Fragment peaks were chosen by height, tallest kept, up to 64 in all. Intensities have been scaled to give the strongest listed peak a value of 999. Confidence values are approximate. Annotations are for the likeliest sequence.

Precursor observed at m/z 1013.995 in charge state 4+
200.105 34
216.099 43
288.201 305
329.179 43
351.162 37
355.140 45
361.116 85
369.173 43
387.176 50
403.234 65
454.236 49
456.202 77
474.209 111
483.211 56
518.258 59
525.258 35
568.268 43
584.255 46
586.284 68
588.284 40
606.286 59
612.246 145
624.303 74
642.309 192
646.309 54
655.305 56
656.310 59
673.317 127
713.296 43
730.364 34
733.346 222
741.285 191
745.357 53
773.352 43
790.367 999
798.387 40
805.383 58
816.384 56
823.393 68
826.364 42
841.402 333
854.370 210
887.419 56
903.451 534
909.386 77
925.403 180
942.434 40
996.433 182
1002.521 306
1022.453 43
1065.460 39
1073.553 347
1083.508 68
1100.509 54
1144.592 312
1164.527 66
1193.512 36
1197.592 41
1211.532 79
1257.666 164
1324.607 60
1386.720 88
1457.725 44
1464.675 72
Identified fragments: [(288.201, "y(2)"), (403.234, "y(3)"), (518.258, "y(4)"), (646.309, "y(5)"), (733.346, "y(6)"), (790.367, "y(7)"), (903.451, "y(8)"), (1002.521, "y(9)"), (1073.553, "y(10)"), (1144.592, "y(11)"), (1257.666, "y(12)"), (1386.720, "y(13)"), (200.105, "b(2)"), (586.284, "b(6)"), (673.317, "b(7)"), (841.402, "b(9)"), (773.352, "y(7)-NH3"), (387.176, "y(7)-NH3++"), (568.268, "b(6)-H2O"), (655.305, "b(7)-H2O"), (823.393, "b(9)-H2O"), (216.099, "internal SQ"), (329.179, "internal SQL"), (355.140, "internal PPC[+57.0215]"), (361.116, "internal C[+57.0215]AE"), (612.246, "internal PPC[+57.0215]QE"), (741.285, "internal PPC[+57.0215]QEE")]
Putative peptide: AQPSTTSPAPPC[+57.0215]QEELAASQLASLC[+57.0215]AELAAVLGSQDDLR
How sure: strong, 90%
Next best: none
PTMs: carbamidomethylation on C12 and carbamidomethylation on C25 | Molecular formula: C169H278N48O63S2 | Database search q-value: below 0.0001 | Order not fixed by the main ion series: A1-Q2, P3-T6, P8-A9, P10-A26, L38-R39

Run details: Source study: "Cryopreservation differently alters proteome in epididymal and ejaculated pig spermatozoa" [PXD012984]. The analysed material came from Sus scrofa domesticus. Recorded for this sample: material: spermatozoa. Proteolytic enzyme: trypsin. Data acquired on TripleTOF 5600.